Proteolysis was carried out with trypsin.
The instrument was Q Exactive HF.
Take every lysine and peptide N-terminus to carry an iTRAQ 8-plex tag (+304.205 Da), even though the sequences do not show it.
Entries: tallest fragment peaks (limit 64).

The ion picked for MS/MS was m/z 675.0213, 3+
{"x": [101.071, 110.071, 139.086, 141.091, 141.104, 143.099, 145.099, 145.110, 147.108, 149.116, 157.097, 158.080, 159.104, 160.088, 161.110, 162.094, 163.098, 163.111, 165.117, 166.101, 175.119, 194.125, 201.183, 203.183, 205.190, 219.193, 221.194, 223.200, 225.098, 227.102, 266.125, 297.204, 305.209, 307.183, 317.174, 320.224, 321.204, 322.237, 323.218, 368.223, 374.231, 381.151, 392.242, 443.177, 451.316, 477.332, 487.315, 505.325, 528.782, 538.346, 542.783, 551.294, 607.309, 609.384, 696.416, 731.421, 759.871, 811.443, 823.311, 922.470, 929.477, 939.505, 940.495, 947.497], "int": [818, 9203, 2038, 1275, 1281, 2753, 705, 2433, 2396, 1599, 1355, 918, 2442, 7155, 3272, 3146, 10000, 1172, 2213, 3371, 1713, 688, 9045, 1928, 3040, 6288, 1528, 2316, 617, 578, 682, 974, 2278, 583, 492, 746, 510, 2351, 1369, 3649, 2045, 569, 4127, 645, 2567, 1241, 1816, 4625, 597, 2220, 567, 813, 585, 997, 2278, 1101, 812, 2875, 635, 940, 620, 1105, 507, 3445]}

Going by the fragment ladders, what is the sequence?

Neutral mass 2022.042 Da (precursor m/z 675.0213, 3+).

y series, read from the C-terminus, beginning at water plus a proton (19.018):
y1 451.316: +432.298 = K(+304.21)
y2 538.346: +87.030 = S
y3 609.384: +71.038 = A
y4 696.416: +87.032 = S
y5 811.443: +115.027 = D
y6 939.505: +128.062 = Q
What remains between the final y ion and the whole peptide (MH+)? 1083.54 = a gap of unknown composition

b series | from N-terminus | start H+ (1.007):
b1 392.242: +391.235 = S with the terminal +304.21
b2 505.325: +113.083 = L/I
b4 731.421: +226.096 = a gap consistent with E + P
b6 947.497: +216.076 = a gap consistent with C + L/I, or D + T, or E + S

From b 947.497, y 939.505 and the neutral mass: 137.05 = H

Reading, N- to C-terminus: SL<gap 226.096><gap 216.076>HQDSASK (unresolved stretches are given as masses). L = Leu or Ile.

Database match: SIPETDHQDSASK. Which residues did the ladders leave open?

PE weighs 226.095, for the gap of 226.096.
TD weighs 216.075, for the gap of 216.076.
The whole peptide comes to 2022.048 Da, against 2022.042 measured.

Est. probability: 99%
Peak assignments:
m/z 101.07: imm(Q)
m/z 110.07: imm(H)
m/z 305.21: whole tag
m/z 381.15: internal DHQ
m/z 392.24: b1
m/z 443.18: internal PETD
m/z 451.32: y1
m/z 477.33: a2
m/z 487.32: b2-18
m/z 505.33: b2
m/z 538.35: y2
m/z 542.78: b7^2+
m/z 609.38: y3
m/z 696.42: y4
m/z 731.42: b4
m/z 759.87: y11^2+
m/z 811.44: y5
m/z 922.47: y6-17
m/z 929.48: b6-18
m/z 939.51: y6
m/z 947.50: b6